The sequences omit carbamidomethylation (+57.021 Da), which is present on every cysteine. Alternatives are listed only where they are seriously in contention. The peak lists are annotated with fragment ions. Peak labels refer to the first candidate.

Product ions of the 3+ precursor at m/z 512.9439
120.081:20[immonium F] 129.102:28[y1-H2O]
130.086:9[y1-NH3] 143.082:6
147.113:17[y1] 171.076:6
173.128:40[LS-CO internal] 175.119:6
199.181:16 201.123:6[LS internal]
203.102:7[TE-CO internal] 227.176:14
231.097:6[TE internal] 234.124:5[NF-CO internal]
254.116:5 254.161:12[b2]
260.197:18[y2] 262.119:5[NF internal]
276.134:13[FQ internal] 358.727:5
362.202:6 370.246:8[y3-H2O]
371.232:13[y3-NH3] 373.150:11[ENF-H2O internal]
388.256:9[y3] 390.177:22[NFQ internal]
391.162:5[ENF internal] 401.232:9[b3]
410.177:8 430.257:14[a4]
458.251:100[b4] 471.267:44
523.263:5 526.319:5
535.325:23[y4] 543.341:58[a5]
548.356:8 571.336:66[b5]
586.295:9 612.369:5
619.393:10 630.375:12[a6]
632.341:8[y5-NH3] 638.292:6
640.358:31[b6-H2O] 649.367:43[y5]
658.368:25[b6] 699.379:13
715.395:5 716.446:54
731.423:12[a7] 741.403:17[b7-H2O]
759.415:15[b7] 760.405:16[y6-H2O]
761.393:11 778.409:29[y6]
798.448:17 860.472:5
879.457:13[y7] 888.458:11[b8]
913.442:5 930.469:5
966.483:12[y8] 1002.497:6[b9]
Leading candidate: RPFGLSTENFQIK, 99%
Theoretical neutral mass: 1535.8096 Da | Precursor mass error: +0.2 ppm | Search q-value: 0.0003 | From protein: Tetratricopeptide repeat protein 1 (TTC1, Q99614) | Protein positions: 260-272 | Peptide ends: one end was not made by the enzyme | Order not shown by the fragments: R1-P2

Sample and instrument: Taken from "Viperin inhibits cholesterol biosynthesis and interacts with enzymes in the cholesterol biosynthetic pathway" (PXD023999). Organism(s): Homo sapiens. The sample: strain: HEK293T; material: cells; genotype: 3x-FLAG-viperin overexpression; treatment: anti-FLAG pull-down; extract: anti-FLAG immunoprecipitation. Peptides were produced with trypsin as the protease. Instrument = Orbitrap Fusion; fragmentation = HCD.